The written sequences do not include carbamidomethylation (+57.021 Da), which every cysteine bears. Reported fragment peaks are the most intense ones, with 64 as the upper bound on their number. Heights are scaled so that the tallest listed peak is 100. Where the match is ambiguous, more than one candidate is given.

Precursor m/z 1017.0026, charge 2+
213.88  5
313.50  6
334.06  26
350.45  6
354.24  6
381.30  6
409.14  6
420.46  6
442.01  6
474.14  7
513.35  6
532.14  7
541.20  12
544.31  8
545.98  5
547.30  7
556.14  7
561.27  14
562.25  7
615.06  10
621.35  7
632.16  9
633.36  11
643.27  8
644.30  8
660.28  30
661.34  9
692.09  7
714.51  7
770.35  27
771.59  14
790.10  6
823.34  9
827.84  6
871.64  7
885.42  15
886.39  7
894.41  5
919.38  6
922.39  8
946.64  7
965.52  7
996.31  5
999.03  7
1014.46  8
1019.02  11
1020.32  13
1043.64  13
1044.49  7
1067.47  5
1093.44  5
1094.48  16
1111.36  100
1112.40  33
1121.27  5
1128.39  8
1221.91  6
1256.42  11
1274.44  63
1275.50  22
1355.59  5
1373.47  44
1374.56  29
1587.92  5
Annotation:
* 633.36 = y7
* 770.35 = y8 +H
* 885.42 = y9 +N[Deamidated]
* 1014.46 = y10 +E
* 1111.36 = y11 +P
* 556.14 = y11++
* 1274.44 = y12 +Y
* 1373.47 = y13 +V
* 334.06 = b3 +AFD
* 561.27 = b5 +LN
* 660.28 = b6 +V
* 922.39 = b8 +VY
* 474.14 = y5-NH3
* 996.31 = y10-H2O
* 1093.44 = y11-H2O
* 1094.48 = y11-NH3
* 1256.42 = y12-H2O
* 1355.59 = y13-H2O
* 643.27 = b6-NH3
* 632.16 = a6
* 894.41 = a8
* 544.31 = b5-NH3 or y6-H2O
* 661.34 = b6 isotope
* 886.39 = y9 isotope
* 1112.40 = y11 isotope
* 1275.50 = y12 isotope
* 1374.56 = y13 isotope
Peptide: AFDLNVVYPEN[Deamidated]HAATTAAK - 0.98
Modifications: deamidation on N11 | Chemical formula: C91H137N23O30 | Calculated monoisotopic mass: 2031.9902 Da | Error: +0.2 ppm | Backbone bonds with an ion: 9 of 18 | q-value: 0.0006 | From protein: R-phenyllactate dehydratase, medium subunit (fldB, D6GTN5) | Position in protein: 62-80 | Protein's organism: Filifactor alocis

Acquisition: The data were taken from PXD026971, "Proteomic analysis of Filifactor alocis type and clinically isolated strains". Source organism: Filifactor alocis. Plate-grown cells (FAA, anaerobic, 3 days) suspended in PBS, digested with PreOmics iST kit; nano-LC C18 (EASY-Spray) 110 min gradient, Orbitrap Fusion DDA, HCD ion trap MS/MS; pooled reference sample for Progenesis label-free quantification. Digestion: trypsin. For these measurements the instrument was Orbitrap Fusion and fragmentation was done by HCD. Fragments were measured at unit resolution, so match them within 0.5 m/z.